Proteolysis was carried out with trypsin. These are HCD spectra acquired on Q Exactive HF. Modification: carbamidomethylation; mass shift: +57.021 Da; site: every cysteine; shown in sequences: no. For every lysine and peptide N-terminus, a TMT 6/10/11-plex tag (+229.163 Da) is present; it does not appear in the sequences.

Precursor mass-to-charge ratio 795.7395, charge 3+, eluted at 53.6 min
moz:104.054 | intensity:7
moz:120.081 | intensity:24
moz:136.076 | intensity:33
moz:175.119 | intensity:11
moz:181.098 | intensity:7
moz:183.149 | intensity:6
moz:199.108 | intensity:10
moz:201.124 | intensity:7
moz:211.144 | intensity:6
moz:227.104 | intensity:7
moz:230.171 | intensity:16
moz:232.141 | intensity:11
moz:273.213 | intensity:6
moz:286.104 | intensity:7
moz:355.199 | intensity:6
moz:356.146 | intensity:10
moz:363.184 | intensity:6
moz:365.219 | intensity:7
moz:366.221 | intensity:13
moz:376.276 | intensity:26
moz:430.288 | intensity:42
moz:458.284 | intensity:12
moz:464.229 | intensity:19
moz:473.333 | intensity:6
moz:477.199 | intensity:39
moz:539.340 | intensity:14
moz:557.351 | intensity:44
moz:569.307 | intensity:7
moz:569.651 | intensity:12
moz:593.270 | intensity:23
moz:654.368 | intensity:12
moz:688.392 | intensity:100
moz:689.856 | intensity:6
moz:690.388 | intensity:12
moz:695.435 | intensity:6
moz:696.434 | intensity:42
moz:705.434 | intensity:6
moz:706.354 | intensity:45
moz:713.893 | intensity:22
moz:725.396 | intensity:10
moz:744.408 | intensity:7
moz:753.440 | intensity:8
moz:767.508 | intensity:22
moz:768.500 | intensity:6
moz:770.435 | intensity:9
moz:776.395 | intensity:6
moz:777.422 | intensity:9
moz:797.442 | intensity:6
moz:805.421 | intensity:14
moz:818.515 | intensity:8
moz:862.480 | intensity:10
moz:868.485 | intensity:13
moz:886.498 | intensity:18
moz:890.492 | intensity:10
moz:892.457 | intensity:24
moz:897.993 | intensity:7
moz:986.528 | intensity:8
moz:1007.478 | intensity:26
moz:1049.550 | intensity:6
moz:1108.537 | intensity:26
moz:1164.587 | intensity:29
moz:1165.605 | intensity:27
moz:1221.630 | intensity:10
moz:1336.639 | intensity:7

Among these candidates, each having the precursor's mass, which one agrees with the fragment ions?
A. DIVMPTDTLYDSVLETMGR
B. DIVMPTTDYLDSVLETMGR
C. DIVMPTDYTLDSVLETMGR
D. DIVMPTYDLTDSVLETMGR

Candidate D: DIVMPTYDLTDSVLETMGR.

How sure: confident
Explained peaks: 104.054 = imm M | 136.076 = imm Y | 175.119 = y1 | 181.098 = internal-PT-18 | 199.108 = internal-PT | 230.171 = tag ion | 232.141 = y2 | 363.184 = y3 | 430.288 = a2 | 458.284 = b2 | 464.229 = y4 | 477.199 = internal-PTYD | 539.340 = b3-18 | 557.351 = b3 | 593.270 = y5 | 688.392 = b4 | 706.354 = y6 | 805.421 = y7 | 868.485 = b6-18 | 886.498 = b6 | 892.457 = y8 | 1007.478 = y9 | 1049.550 = b7 | 1108.537 = y10 | 1164.587 = b8 | 1221.630 = y11 | 1336.639 = y12